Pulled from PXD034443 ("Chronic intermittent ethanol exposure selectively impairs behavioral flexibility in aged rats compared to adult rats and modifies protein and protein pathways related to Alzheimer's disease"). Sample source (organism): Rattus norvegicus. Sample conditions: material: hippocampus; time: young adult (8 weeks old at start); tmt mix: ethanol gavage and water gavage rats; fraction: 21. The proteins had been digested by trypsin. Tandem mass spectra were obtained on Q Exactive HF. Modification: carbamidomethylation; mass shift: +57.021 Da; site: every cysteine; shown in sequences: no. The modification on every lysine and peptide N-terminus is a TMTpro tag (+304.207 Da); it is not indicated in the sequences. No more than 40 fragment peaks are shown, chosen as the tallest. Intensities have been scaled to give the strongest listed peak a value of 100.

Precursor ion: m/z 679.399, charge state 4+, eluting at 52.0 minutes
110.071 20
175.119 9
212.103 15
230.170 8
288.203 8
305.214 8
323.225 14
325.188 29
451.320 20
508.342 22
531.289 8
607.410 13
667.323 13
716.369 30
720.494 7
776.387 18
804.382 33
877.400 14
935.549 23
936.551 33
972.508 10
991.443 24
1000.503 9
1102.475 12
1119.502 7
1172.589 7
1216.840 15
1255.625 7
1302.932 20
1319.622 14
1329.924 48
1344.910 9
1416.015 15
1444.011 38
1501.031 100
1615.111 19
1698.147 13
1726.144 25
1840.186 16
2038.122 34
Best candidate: KRPIILIGPQNCGQNELR, 0.90
Mods: only the fixed ones
Explained intensity: 16%
Bond coverage: 6 of 17
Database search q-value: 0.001
Protein: Protein PALS1 (Pals1, B4F7E7)
Protein's organism: Rattus norvegicus
Stretches of unproven order: K1-I5, I7-C12, G13-Q14, N15-E16
Matched peaks: 175.119 -> y1 | 288.203 -> y2 | 531.289 -> y4 | 716.369 -> y6 | 1216.840 -> b5 | 1329.924 -> b6 | 305.214 -> whole tag